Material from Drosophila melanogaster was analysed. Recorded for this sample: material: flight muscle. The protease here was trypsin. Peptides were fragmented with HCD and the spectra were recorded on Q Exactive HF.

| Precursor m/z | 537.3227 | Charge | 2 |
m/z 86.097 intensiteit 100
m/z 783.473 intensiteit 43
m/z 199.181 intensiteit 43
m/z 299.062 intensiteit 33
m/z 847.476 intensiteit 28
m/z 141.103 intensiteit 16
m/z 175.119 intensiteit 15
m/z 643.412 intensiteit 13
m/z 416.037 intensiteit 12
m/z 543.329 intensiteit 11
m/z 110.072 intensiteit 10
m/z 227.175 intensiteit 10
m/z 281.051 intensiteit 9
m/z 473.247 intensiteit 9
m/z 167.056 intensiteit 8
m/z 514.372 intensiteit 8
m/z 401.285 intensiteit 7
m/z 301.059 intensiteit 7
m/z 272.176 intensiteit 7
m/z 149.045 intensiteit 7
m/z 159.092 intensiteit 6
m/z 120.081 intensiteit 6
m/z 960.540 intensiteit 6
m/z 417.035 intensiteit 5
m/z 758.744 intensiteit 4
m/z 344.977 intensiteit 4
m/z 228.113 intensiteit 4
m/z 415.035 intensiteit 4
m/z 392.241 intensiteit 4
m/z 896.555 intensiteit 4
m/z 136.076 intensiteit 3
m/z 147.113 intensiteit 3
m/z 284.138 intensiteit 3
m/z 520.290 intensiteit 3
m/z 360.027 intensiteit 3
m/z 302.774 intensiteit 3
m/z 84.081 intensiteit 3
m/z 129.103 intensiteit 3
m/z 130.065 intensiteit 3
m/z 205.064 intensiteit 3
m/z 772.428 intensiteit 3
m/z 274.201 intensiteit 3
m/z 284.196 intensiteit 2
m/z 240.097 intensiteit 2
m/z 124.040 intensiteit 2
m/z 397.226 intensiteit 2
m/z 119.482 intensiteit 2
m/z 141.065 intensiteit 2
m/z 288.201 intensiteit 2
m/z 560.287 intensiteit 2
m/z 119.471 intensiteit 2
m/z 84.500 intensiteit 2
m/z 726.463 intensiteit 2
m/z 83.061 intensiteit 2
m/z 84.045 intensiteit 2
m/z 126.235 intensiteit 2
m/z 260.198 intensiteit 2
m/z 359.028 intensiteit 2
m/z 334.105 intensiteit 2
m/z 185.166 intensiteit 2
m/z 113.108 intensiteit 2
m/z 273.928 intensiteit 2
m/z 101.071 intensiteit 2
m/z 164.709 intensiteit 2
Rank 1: LLGM[+15.9949]ELLIR
Estimated confidence: near certain, 99%
Modified residues: oxidation on M4
Formula: C48H88N12O13S
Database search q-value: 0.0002
Stretches of unproven order: none
Peaks accounted for: 86.097 [Imm-L/I], 783.473 [y7-CH4SO+], 199.181 [a2+], 847.476 [y7+], 175.119 [y1+], 643.412 [y5+], 227.175 [b2+], 514.372 [y4+], 401.285 [y3+], 960.540 [y8+], 896.555 [y8-CH4SO+], 205.064 [int GM[+15.9949]], 772.428 [y6-H2O+], 284.196 [b3+], 288.201 [y2+], 84.045 [Imm-E-H2O], 334.105 [int GM[+15.9949]E]